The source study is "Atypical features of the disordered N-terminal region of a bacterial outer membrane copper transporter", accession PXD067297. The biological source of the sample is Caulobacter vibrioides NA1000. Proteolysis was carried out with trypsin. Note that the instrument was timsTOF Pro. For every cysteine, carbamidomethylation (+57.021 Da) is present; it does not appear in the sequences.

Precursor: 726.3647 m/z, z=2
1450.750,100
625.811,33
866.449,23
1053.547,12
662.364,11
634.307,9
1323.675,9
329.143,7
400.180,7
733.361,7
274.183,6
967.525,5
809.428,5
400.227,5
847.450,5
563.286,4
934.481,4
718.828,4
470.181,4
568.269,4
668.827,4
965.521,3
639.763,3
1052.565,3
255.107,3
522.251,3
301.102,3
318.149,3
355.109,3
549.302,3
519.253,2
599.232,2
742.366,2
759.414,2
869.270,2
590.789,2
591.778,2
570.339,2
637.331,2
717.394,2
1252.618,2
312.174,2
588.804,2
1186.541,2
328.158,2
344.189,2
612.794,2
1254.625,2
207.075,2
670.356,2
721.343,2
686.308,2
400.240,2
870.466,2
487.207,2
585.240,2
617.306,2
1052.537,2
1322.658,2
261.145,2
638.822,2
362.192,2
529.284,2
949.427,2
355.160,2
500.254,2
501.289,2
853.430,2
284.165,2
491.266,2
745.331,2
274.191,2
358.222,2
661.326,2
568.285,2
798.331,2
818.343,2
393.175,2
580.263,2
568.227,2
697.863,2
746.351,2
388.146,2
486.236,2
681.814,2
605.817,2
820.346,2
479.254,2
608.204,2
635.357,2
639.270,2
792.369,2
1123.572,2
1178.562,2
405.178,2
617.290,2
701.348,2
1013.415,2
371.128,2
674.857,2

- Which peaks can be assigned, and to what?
  y3+ +QPR 400.227
y4+ +Y 563.286
y5+ +V 662.364
y6+ +F 809.428
y7+ +G 866.449
y8+ +V 965.521
y9+ +S 1052.565
y10+ +A 1123.572
b3+ +VDN 329.143
b4+ +A 400.180
b5+ +S 487.207
b5-NH3+ 470.181
b6-H2O+ 568.269

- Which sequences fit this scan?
  VDNASVGFVYQPR
Probability: 0.99

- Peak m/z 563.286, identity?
  m/z: 563.286 | Ion: y4+ | Description: the last 4 residues (YQPR), charge 1+

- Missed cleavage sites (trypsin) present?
  Missed sites: 0.

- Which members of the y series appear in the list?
  y3, y4, y5, y6, y7, y8, y9 and y10.